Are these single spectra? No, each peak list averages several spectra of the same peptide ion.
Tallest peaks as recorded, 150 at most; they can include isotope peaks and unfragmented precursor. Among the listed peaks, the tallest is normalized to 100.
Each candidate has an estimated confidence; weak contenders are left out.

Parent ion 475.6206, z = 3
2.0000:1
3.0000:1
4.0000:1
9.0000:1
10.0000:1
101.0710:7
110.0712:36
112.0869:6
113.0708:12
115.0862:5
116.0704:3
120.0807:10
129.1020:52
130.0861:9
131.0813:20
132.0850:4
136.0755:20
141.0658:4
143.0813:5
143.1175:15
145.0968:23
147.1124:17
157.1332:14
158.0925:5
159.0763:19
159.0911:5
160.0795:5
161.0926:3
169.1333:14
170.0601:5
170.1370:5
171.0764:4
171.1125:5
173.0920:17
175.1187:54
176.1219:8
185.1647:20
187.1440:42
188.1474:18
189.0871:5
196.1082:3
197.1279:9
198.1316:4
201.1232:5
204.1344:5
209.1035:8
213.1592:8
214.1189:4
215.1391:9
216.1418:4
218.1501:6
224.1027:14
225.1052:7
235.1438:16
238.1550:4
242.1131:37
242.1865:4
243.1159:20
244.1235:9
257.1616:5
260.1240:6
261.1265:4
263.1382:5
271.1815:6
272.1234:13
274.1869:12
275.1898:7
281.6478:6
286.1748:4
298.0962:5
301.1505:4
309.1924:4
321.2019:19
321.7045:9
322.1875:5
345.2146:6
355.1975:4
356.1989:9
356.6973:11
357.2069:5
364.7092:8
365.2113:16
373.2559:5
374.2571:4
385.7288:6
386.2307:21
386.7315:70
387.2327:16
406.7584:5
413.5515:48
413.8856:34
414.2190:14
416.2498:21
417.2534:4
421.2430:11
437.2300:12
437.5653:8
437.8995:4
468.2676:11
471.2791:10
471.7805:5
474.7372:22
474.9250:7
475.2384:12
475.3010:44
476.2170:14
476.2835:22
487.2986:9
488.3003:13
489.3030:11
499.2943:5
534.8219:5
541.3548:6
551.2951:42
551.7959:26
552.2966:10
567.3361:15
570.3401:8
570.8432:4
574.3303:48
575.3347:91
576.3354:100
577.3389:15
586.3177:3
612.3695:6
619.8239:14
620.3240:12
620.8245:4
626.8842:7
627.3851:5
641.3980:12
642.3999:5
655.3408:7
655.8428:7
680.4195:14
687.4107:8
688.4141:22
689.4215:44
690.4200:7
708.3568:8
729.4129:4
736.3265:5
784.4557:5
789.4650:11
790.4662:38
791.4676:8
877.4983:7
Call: TALAALKDPKPTAK
Probability correct: 90%
Modifications: none
Monoisotopic mass: 1423.8399 Da
Bond coverage: 7 of 13
Source protein: Peptide transporter CstA (cstA, P15078)
Protein positions: 666-679
Taxon: Escherichia coli
Residues whose order the peaks leave open: T1-A2, A5-D8, P9-K10, P11-T12
Peaks accounted for: y(1)-H2O = 129.1020, y(1)-NH3 = 130.0861, a(2) = 145.0968, y(1) = 147.1124, b(2) = 173.0920, y(2)-NH3 = 201.1232, y(2) = 218.1501, b(3) = 286.1748, y(6)^2 = 321.2019, y(6)^2 M+1 = 321.7045, b(4) = 357.2069, y(4) = 416.2498, y(4) M+1 = 417.2534, y(10)^2 = 534.8219, y(11)^2 = 570.3401, y(11)^2 M+1 = 570.8432, y(12)^2 = 626.8842, y(12)^2 M+1 = 627.3851, y(6) = 641.3980, y(6) M+1 = 642.3999, b(8) = 784.4557

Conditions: The origin of the sample is Escherichia coli. The fragmentation method was HCD.